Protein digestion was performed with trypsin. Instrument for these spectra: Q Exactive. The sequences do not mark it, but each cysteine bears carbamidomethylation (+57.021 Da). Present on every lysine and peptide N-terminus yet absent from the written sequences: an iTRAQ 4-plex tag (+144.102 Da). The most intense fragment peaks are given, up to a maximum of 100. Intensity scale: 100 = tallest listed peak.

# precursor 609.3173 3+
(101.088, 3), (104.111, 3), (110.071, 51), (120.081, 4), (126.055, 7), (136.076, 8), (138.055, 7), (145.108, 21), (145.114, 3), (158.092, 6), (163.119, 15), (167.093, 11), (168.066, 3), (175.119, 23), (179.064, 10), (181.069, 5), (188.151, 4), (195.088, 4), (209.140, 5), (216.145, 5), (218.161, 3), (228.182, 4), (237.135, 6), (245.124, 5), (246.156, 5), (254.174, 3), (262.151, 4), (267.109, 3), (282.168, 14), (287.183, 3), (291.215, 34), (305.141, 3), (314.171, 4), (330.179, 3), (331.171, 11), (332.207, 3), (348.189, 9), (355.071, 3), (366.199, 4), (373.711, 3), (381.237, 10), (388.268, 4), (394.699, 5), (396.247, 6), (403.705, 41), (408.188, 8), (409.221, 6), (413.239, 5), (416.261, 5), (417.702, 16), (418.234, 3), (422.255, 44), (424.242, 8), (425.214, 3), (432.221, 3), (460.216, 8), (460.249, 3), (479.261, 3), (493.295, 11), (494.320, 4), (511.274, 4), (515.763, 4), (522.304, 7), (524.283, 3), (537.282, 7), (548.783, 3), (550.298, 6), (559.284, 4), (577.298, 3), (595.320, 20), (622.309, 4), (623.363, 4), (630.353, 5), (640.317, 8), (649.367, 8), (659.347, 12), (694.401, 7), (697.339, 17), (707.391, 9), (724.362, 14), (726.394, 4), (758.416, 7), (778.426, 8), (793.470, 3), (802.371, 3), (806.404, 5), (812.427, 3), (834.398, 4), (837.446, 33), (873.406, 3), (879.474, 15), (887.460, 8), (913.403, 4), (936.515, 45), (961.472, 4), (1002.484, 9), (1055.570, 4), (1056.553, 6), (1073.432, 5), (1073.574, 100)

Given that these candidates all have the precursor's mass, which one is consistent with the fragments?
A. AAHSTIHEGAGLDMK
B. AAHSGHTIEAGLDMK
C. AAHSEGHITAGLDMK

C = AAHSEGHITAGLDMK. Ion types: b and y; matched: 10 for A, 12 for B and 14 for C.

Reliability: 99%
Matched peaks:
110.07 imm(H)
145.11 intact tag
188.15 a1
216.15 b1
287.18 b2
291.22 y1
396.25 a3
409.22 internal-GHIT
417.70 b7^2
422.26 y2
424.24 b3
511.27 b4
515.76 b9-18^2
537.28 y3
622.31 b5-18
640.32 b5
697.34 b6
707.39 y5
778.43 y6
806.40 a7
834.40 b7
879.47 y7